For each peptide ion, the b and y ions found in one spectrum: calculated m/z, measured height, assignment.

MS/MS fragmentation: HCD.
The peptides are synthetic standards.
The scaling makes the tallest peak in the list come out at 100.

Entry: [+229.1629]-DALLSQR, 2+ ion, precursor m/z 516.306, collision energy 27
175.119 100 y1
303.178 9 y2
345.197 66 b1
390.210 10 y3
416.234 14 b2
503.294 14 y4
529.318 58 b3
616.378 11 y5
642.402 70 b4
687.415 41 y6
729.434 29 b5
857.493 25 b6

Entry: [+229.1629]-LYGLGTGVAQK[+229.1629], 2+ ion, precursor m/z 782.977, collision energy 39
343.254 100 b1
376.276 49 y1
504.334 31 y2
506.318 37 b2
563.339 45 b3
575.371 48 y3
674.440 9 y4
676.423 26 b4
731.461 24 y5
733.445 16 b5
832.509 11 y6
834.492 11 b6
889.530 33 y7
891.514 22 b7
990.582 19 b8
1002.615 9 y8
1059.636 21 y9
1061.619 12 b9
1189.678 8 b10
1222.699 20 y10

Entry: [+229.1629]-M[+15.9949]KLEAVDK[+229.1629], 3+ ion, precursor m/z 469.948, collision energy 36
246.155 2 y2++
253.154 10 b2++
295.689 4 y3++
309.696 47 b3++
374.217 8 b4++
376.276 79 y1
377.206 1 b1
409.736 3 b5++
491.303 100 y2
505.301 73 b2
590.371 50 y3
618.385 7 b3
661.408 53 y4
747.427 5 b4
790.451 17 y5
818.464 4 b5
903.535 2 y6
1031.630 3 y7

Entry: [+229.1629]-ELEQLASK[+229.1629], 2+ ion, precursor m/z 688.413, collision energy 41
359.213 100 b1
376.276 28 y1
463.308 42 y2
472.297 41 b2
534.345 42 y3
601.339 74 b3
647.429 23 y4
729.398 77 b4
775.488 12 y5
842.482 31 b5
904.530 10 y6
913.519 15 b6
1000.551 5 b7
1017.614 10 y7

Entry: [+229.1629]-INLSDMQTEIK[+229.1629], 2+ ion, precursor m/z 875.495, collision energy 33
343.254 72 b1
376.276 100 y1
457.297 60 b2
489.360 60 y2
570.381 35 b3
618.402 24 y3
657.413 27 b4
719.450 35 y4
772.440 97 b5
847.509 20 y5
903.481 30 b6
978.549 66 y6
1031.539 18 b7
1093.576 22 y7
1132.587 9 b8
1180.608 45 y8
1261.630 41 b9
1293.692 15 y9
1374.714 26 b10
1407.735 35 y10

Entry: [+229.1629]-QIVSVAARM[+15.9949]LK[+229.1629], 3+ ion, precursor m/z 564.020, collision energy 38
358.229 100 b1
376.276 100 y1
471.313 78 b2
489.360 78 y2
527.832 89 b8++
560.839 11 y8++
570.381 44 b3
610.373 22 y9++
636.395 22 y3
657.413 100 b4
666.915 33 y10++
756.482 56 b5
827.519 44 b6
898.556 22 b7

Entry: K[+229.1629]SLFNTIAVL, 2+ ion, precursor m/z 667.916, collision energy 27
231.170 22 y2
302.207 7 y3
410.250 4 b5++
415.292 3 y4
445.297 3 b2
460.774 80 b6++
517.316 49 b7++
552.834 100 b8++
558.381 10 b3
602.369 19 b9++
705.450 13 b4
819.493 10 b5
920.540 22 b6
1033.624 20 b7
1104.661 19 b8

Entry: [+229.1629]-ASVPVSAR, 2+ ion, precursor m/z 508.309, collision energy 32
175.119 81 y1
246.156 5 y2
301.207 19 b1
388.239 12 b2
487.308 100 b3
529.309 30 y5
628.378 6 y6
683.429 40 b5
715.410 41 y7
770.461 34 b6
841.498 17 b7

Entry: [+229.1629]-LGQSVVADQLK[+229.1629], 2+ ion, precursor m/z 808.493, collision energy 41
343.254 60 b1
376.276 88 y1
400.276 45 b2
489.360 34 y2
528.334 69 b3
615.366 100 b4
617.418 56 y3
714.435 73 b5
732.445 21 y4
803.482 28 y5
813.503 41 b6
884.540 15 b7
902.551 18 y6
999.567 44 b8
1001.619 7 y7
1088.651 6 y8
1127.626 11 b9
1240.710 2 b10
1273.731 5 y10

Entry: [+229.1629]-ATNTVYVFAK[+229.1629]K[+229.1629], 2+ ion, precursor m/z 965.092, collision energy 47
301.207 100 b1
376.276 53 y1
402.255 53 b2
516.298 89 b3
617.346 95 b4
716.414 68 b5
733.534 18 y2
804.571 13 y3
879.477 36 b6
951.639 17 y4
978.546 11 b7
1050.708 4 y5
1125.614 4 b8

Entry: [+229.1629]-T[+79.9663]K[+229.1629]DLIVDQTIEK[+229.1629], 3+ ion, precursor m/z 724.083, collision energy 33
376.276 74 y1
384.725 8 b2++
411.184 12 b1
442.238 86 b3++
498.780 45 b4++
505.318 100 y2
555.322 82 b5++
604.856 54 b6++
618.402 72 y3
662.370 98 b7++
719.450 77 y4
726.399 46 b8++
776.923 7 b9++
833.465 6 b10++
847.509 56 y5
880.532 18 y11++
962.536 42 y6
1061.604 30 y7
1287.772 13 y9